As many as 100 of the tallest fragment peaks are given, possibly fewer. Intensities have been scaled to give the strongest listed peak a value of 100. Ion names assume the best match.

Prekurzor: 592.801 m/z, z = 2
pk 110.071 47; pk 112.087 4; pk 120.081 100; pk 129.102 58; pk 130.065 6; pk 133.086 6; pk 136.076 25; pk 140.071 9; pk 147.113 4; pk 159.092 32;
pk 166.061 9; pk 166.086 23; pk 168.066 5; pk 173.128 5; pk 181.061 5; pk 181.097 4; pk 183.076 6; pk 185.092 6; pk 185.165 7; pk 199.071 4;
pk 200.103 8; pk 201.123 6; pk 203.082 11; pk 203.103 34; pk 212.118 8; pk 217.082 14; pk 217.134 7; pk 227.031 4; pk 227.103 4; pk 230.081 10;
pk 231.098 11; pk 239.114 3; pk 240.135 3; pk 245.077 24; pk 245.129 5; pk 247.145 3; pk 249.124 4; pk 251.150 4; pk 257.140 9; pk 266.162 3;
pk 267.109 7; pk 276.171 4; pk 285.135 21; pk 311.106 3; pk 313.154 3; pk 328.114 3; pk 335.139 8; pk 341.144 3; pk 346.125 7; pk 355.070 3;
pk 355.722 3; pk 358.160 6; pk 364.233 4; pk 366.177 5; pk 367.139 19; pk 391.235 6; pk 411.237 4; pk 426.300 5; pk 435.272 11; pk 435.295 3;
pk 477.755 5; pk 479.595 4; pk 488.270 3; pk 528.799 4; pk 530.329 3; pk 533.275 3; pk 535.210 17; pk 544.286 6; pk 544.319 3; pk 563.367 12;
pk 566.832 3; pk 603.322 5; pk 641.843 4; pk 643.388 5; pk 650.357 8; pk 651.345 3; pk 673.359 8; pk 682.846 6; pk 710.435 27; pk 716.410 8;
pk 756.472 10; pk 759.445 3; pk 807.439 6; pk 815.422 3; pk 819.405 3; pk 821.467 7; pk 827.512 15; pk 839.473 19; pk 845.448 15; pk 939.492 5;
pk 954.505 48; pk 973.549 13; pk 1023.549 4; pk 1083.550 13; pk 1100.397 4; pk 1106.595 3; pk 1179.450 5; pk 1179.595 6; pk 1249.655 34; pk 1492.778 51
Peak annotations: 120.081 [immonium F], 954.505 [y7], 203.103 [a2], 710.435 [y5], 166.086 [y1], 839.473 [y6], 1083.550 [y8], 563.367 [y4], 435.272 [y3], 231.098 [b2], 346.125 [b3], 821.467 [y6-H2O], 477.755 [y7²⁺], 411.237 [y6-H2O²⁺], 112.087 [immonium R-NH3], 533.275 [y8-H2O²⁺], 355.722 [y5²⁺], 328.114 [b3-H2O]
Proposed peptide: TEDEFKRLF [confident]
Elemental formula: C54H81N13O17 | Theoretical neutral mass: 1183.5873 Da | Explained intensity: 31% | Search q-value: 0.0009 | Organism: Homo sapiens | Observed mass: 1183.587 Da | Stretches of unproven order: R7-L8

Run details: The sample was taken from Homo sapiens. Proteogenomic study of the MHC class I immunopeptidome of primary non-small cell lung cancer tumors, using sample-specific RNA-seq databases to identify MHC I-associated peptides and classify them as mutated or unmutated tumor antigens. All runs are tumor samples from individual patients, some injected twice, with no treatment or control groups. Sample conditions: material: lung tumor tissue; clinical group: non-small cell lung carcinoma; extract: MHC class I immunoprecipitation (W6/32), eluted peptides. The spectra come from peptides that were not subjected to protease digestion. Instrument = orbitrap.